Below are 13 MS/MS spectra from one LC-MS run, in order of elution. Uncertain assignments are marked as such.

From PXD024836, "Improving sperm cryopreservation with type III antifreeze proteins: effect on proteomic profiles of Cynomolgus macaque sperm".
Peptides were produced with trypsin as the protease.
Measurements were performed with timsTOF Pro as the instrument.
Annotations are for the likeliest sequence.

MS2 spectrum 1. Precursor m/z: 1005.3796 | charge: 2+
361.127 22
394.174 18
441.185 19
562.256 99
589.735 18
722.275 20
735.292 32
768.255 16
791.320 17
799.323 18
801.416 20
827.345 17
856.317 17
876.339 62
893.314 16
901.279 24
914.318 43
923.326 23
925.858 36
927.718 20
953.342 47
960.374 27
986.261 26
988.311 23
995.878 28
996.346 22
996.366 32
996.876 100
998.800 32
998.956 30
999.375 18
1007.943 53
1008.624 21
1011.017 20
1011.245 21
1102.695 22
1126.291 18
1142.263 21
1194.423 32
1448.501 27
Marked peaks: nothing assigned
Candidate peptides: unassigned

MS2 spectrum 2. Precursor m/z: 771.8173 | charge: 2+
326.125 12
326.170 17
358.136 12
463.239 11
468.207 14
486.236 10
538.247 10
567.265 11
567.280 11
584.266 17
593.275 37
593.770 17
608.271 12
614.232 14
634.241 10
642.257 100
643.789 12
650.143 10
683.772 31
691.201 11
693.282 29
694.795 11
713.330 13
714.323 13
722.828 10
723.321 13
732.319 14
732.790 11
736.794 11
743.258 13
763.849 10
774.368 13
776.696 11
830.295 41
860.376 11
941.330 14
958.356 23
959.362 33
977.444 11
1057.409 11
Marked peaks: {"326.17": "internal PEV", "468.21": "b5-H2O", "567.28": "b6-H2O", "593.28": "y11-H3PO4(2+)", "614.23": "y5", "642.26": "y11(2+)", "643.79": "y12-H3PO4(2+)", "683.77": "y12-H2O(2+)", "713.33": "b7", "722.83": "p-H3PO4(2+)", "732.32": "y7-H3PO4", "743.26": "y6", "830.30": "y7", "860.38": "y8-H3PO4", "941.33": "y8-NH3", "958.36": "y8", "1057.41": "y9"}
Candidate peptides: {"ASTPEVQSEQSS[Phospho]GR": "55%", "ASTPEVQSEQS[Phospho]SGR": "30%"}

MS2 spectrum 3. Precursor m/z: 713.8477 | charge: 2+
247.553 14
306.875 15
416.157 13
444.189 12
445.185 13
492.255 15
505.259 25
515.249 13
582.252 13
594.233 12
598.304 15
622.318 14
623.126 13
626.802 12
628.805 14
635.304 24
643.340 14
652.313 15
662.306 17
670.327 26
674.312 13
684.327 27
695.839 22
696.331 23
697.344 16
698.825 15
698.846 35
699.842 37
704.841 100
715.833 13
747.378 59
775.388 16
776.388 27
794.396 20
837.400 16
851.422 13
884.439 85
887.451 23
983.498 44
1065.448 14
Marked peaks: {"444.19": "b4", "492.26": "y9(2+)", "505.26": "y5", "582.25": "b11-H2O(2+)", "628.81": "y11(2+)", "662.31": "b6-H2O", "670.33": "y12(2+)", "704.84": "p-H2O(2+)", "747.38": "y7", "775.39": "b7-H2O", "884.44": "y8", "983.50": "y9"}
Candidate peptides: {"ST[Dehydrated]C[Carbamidomethyl]LVHIEGDSVK": "35%", "anything else": "65%"}

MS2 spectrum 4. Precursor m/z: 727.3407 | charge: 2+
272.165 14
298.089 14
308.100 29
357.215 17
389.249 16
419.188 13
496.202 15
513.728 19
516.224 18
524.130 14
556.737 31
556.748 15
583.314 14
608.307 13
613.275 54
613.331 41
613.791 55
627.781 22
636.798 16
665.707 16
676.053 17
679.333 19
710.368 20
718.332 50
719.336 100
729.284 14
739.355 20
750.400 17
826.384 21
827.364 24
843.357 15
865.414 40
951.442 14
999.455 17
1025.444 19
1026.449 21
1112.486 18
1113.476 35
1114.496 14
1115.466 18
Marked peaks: {"272.17": "y2", "556.75": "y10(2+)", "613.28": "y11(2+)", "613.33": "y6", "718.33": "p-H2O(2+)", "750.40": "y7", "865.41": "y8", "1025.44": "y9", "1026.45": "y9 13C", "1112.49": "y10"}
Candidate peptides: {"EVLSC[Carbamidomethyl]DHNGGLPR": "90%"}
Mods: carbamidomethylation on C5
Residues whose order the peaks leave open: E1-V2, N8-L11, P12-R13

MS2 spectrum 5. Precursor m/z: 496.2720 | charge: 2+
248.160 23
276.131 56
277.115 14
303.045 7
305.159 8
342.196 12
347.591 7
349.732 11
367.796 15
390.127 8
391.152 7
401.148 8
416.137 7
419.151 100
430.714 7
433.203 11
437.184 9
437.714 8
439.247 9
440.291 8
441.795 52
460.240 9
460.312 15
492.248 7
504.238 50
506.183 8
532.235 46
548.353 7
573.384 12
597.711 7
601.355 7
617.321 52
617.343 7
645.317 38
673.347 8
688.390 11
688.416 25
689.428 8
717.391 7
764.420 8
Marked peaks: {"248.16": "y2", "276.13": "a3", "419.15": "b4", "460.31": "y4", "504.24": "a5", "532.24": "b5", "573.38": "y5", "617.32": "a6", "645.32": "b6", "688.42": "y6"}
Candidate peptides: {"GT[Dehydrated]YDILVTK": "85%", "anything else": "15%"}
Mods: dehydration on T2
Residues whose order the peaks leave open: G1-Y3, T8-K9

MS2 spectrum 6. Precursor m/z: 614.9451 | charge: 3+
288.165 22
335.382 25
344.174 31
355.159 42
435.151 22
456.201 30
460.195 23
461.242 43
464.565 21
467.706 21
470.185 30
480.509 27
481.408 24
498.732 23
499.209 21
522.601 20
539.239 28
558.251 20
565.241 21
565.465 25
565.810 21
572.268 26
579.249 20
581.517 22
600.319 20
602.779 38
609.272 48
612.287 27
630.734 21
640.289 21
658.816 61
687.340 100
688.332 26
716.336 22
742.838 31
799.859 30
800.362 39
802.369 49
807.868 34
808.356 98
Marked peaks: {"344.17": "y5(2+)", "355.16": "internal PEQ", "461.24": "y3", "470.19": "internal DPEQ", "609.27": "p-NH3(3+)", "640.29": "b6", "658.82": "y11(2+)", "687.34": "y5", "716.34": "y12(2+)", "802.37": "y6", "807.87": "y14(2+)"}
Candidate peptides: {"DLNS[Dehydrated]DIGTDKDPEQWK": "30%", "anything else": "70%"}

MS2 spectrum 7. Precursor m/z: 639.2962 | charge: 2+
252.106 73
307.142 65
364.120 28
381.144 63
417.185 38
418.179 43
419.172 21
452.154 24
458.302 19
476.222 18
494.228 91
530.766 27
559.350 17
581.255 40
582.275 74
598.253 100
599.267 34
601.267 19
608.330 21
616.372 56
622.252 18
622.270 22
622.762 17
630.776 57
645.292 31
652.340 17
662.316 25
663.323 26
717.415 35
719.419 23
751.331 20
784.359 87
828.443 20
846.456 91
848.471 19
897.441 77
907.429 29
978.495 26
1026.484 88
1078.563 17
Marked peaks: {"252.11": "b2", "307.14": "y2", "364.12": "b3-NH3", "381.14": "b3", "417.19": "y3-H2O", "452.15": "internal YQC[Carbamidomethyl]", "476.22": "b4-H2O", "494.23": "b4", "582.28": "y9(2+)", "598.25": "y4", "630.78": "p-NH3(2+)", "662.32": "b6-H2O", "784.36": "y6", "897.44": "y7", "1026.48": "y8"}
Candidate peptides: {"NHEISVYQC[Carbamidomethyl]K": "99%"}
Mods: carbamidomethylation on C9
Residues whose order the peaks leave open: S5-V6, Y7-Q8, C9-K10

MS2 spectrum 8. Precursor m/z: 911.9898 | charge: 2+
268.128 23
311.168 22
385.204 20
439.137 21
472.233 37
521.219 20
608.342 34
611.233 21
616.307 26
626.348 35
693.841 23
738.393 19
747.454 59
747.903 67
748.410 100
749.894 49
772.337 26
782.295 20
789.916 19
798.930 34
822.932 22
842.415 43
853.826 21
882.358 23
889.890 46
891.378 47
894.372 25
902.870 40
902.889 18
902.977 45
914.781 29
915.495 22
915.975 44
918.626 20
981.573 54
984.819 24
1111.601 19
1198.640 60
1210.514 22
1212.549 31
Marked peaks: {"311.17": "b4-H2O", "385.20": "internal PSLS", "608.34": "b7-H2O", "626.35": "b7", "747.45": "y7", "747.90": "y14(2+)", "748.41": "y14(2+) 13C", "789.92": "y15-NH3(2+)", "842.42": "b9", "902.98": "p-H2O(2+)", "981.57": "y9"}
Candidate peptides: {"GGLTPSLSEPHSTLVTVK": "60%", "anything else": "40%"}

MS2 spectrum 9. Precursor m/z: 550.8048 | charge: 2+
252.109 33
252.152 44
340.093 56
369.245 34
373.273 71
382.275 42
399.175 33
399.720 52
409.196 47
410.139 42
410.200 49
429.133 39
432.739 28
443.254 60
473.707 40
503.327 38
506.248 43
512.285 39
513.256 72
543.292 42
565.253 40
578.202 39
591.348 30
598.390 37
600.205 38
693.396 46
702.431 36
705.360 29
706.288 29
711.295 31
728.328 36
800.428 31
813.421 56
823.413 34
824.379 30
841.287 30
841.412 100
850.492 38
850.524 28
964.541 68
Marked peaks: {"252.11": "b2", "373.27": "y3", "399.18": "b3", "702.43": "y6", "711.30": "b6-NH3", "728.33": "b6", "813.42": "a7", "823.41": "b7-H2O", "824.38": "b7-NH3", "841.41": "b7"}
Candidate peptides: {"HNFLSELLK": "95%"}
Mods: none
Residues whose order the peaks leave open: H1-N2, L4-E6, L8-K9

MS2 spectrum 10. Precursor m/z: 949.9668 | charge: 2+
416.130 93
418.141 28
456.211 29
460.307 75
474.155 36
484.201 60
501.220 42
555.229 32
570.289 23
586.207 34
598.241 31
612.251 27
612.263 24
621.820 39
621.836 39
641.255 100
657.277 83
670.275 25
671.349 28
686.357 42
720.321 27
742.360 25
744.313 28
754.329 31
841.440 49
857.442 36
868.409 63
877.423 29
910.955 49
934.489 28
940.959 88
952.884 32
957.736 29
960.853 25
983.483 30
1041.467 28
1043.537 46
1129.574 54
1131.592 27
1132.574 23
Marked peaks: {"416.13": "b4", "460.31": "y4", "621.84": "y12(2+)", "657.28": "b7", "720.32": "b15(2+)", "868.41": "b18-NH3(2+)", "940.96": "p-H2O(2+)", "1041.47": "b11-H2O", "1129.57": "y11"}
Candidate peptides: {"ADNDIGAISTTGHGESILK": "40%", "anything else": "60%"}

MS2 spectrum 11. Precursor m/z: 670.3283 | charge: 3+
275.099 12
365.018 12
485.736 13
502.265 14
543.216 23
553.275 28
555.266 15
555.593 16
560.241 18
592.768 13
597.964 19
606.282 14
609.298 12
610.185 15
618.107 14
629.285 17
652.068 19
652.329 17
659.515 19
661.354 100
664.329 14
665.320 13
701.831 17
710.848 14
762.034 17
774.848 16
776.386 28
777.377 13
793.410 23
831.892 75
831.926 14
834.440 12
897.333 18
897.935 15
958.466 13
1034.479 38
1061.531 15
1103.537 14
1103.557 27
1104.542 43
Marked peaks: {"560.24": "internal PYQGN", "609.30": "y10(2+)", "629.29": "y11-NH3(2+)", "661.35": "y5", "664.33": "p-H2O(3+)", "701.83": "y12(2+)", "774.85": "y13-NH3(2+)", "776.39": "y6", "831.89": "y14(2+)", "1103.56": "y9"}
Candidate peptides: {"AFKPYQGNPT[Dehydrated]FDPEFIR": "35%", "anything else": "65%"}

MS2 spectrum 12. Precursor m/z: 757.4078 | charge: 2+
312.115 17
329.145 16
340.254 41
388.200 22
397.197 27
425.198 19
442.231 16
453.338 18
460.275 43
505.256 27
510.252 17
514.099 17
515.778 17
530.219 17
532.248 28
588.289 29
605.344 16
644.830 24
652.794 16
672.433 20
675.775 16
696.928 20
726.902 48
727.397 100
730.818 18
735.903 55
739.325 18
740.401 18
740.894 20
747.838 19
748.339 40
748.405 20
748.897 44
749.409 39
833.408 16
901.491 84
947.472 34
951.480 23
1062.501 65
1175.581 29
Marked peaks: {"312.12": "b3-NH3", "329.15": "b3", "425.20": "b4-NH3", "442.23": "b4", "460.28": "y4", "672.43": "y6", "748.41": "p-H2O(2+)", "748.90": "p-NH3(2+)", "901.49": "y8"}
Candidate peptides: {"QEALK[Carbamyl]NDLVEALK": "40%", "anything else": "60%"}

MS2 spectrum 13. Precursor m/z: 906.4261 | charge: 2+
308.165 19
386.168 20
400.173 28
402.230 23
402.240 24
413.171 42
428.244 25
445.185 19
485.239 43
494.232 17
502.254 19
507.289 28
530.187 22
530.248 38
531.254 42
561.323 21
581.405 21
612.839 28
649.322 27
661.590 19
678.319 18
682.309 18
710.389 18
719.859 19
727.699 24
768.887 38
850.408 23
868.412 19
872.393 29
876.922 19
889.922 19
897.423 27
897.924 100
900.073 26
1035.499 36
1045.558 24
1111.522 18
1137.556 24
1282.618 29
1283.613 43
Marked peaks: {"413.17": "b6-H2O", "530.25": "b7", "719.86": "y12(2+)", "897.42": "p-H2O(2+)", "897.92": "p-NH3(2+)", "1282.62": "y10", "1283.61": "y10 13C"}
Candidate peptides: {"GSGATGVFTNSSWLWNK": "30%", "anything else": "70%"}